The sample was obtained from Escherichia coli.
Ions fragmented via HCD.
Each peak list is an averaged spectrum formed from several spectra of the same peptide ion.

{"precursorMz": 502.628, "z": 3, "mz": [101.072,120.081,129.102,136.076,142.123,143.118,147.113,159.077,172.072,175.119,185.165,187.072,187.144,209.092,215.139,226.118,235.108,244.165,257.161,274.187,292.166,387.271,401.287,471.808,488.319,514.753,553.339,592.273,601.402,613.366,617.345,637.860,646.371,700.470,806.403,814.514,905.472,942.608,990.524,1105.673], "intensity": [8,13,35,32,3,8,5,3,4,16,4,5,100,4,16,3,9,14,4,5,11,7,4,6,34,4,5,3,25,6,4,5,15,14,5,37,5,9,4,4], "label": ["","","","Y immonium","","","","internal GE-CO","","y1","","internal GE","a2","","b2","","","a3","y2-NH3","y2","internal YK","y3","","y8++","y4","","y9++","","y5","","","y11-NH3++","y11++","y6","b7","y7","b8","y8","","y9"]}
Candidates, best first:
1. TLGEYKNVLTLVR: 99%
Matched intensity: 76%
Source protein: Glucarate dehydratase (gudD, P0AES2)
Organism: Escherichia coli
Stretches of unproven order: T1-L2, G3-E4